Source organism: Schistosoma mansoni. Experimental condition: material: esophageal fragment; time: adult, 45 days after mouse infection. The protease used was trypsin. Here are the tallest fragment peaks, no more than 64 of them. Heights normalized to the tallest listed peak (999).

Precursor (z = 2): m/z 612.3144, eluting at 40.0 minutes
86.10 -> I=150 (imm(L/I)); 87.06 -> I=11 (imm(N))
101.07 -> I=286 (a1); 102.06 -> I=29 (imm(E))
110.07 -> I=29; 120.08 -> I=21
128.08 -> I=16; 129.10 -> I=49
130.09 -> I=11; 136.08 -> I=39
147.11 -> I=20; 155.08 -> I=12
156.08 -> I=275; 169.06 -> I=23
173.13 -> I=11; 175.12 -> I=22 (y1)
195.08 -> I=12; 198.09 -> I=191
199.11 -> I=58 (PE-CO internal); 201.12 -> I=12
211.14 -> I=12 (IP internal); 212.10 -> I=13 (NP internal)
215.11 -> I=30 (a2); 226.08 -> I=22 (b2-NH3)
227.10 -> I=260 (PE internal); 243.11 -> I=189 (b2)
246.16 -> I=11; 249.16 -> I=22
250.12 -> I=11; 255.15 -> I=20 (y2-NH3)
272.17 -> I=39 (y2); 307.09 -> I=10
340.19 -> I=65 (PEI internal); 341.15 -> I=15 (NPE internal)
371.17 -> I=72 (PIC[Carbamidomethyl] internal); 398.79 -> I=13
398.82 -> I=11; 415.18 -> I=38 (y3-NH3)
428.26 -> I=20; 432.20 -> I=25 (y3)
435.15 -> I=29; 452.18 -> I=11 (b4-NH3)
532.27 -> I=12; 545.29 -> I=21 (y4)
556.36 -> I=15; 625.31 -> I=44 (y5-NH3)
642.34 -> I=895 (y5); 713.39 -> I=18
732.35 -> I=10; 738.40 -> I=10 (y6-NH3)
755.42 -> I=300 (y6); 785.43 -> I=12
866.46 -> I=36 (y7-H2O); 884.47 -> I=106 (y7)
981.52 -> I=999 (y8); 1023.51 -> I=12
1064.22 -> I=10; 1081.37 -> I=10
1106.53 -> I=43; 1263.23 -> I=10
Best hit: [Carbamidomethyl]-ANPEIPIC[Carbamidomethyl]PR
Certainty: more likely than not
Neutral mass: 1222.614 Da